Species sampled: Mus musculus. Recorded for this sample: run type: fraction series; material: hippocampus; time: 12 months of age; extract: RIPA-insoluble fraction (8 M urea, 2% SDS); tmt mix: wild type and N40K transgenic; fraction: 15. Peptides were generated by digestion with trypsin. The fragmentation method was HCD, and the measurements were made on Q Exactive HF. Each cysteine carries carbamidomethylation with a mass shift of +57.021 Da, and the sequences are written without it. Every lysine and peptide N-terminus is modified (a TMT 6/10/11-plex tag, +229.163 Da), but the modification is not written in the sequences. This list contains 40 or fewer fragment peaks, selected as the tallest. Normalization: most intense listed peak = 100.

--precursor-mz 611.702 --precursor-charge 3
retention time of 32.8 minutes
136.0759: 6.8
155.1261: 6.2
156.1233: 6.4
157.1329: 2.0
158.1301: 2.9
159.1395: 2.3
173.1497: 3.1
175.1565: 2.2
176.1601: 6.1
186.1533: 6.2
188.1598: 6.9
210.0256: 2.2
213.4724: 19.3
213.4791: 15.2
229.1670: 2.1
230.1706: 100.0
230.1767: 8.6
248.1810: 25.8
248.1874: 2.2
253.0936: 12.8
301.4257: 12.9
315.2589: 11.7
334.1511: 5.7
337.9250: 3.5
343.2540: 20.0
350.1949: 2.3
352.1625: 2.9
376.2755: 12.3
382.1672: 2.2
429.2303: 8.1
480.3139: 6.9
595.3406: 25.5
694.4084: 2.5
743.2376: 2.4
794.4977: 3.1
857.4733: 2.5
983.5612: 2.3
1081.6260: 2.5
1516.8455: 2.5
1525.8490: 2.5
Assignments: Imm-Y 136.0759, intact tag 230.1706, a1 315.2589, b1 343.2540, internal HDV 352.1625, y1 376.2755, b2 480.3139, b3 595.3406, b4 694.4084, b5 857.4733
Match: LHDVYENKK
Probability correct: 99%
Modified residues: only the fixed ones; Calculated mass: 1832.0765 Da; Explained intensity: 51%; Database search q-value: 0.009; Order taken from the database: E6-K8